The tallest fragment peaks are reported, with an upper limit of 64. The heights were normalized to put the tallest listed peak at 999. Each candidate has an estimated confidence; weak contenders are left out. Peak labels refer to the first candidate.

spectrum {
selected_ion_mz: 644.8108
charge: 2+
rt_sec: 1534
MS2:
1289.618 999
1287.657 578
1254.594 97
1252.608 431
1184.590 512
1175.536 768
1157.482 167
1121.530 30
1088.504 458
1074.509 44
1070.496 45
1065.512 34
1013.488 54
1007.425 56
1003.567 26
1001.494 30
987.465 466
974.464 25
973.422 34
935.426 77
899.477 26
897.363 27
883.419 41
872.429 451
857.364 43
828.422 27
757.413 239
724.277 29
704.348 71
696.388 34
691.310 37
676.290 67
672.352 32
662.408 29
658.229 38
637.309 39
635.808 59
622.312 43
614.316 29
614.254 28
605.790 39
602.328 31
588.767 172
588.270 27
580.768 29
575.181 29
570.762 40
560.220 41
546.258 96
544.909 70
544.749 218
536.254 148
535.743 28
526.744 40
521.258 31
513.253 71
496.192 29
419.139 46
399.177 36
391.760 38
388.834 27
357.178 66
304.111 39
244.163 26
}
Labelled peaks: y2 +PK at 244.163 | y7 at 757.413 | y8 +D at 872.429 | y9 +D at 987.465 | y10 +T at 1088.504 | y10++ at 544.749 | y11 +S at 1175.536 | y11++ at 588.270 | y10-H2O at 1070.496 | y10-H2O++ at 535.743 | precursor-H2O++ at 635.808 | STD internal at 304.111 | STDD internal at 419.139
Rank 1: ISTDDIDDIGPK, 99%
Modifications: none
Elemental formula: C54H89N13O23
Calculated monoisotopic mass: 1287.6194 Da
Mass error: -9.6 ppm
Explained intensity: 37%
Backbone bonds with an ion: 6 of 11
Protein match: agmatinase (PDIGIT_LOCUS7290, A0A9W4XJH5)
Protein's organism: Periconia digitata

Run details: Biological source: Periconia digitata. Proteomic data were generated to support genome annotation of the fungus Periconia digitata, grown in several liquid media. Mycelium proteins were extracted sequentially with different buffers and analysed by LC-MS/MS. Sample details: strain: Y3 (CNCM I-4278); material: mycelium. The proteins underwent trypsin digestion. Acquisition was done on timsTOF Pro.